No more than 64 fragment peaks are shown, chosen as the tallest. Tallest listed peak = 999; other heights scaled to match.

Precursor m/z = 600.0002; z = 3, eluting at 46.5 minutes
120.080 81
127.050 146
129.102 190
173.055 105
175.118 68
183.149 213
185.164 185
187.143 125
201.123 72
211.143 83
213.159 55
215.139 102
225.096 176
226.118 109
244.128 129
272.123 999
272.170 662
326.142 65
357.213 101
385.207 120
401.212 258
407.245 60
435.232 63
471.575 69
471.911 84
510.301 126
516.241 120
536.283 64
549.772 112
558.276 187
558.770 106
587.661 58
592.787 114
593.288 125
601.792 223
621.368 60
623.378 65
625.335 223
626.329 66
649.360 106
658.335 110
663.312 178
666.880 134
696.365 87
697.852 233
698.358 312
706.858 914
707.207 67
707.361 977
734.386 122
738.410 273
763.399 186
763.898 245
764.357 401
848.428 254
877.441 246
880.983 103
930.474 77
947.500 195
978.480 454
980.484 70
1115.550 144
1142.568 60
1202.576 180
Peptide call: DIKPGNLLVNSNC(cam)ILK (probable)
Modifications: carbamidomethylation on C13
Molecular formula: C78H136N22O24S
Precursor mass error: -1.7 ppm
Backbone bonds with an ion: 7 of 15
From protein: Serine/threonine kinase NLK (lit-1, Q9U9Y8)
Residues whose order the peaks leave open: D1-K3, P4-N6, S11-C13, I14-K16
Annotation:
ion	m/z
y1-H2O	129.102
y3++	187.143
a2	201.123
b3	357.213
b6	625.335
y6	734.386
b7	738.410
y7	848.428
y8-NH3	930.474
y8	947.500

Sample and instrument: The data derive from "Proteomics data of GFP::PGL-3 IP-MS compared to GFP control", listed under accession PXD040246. Organism: Caenorhabditis elegans. Proteolytic enzyme: trypsin. Run on Orbitrap Exploris 480, fragmented with HCD.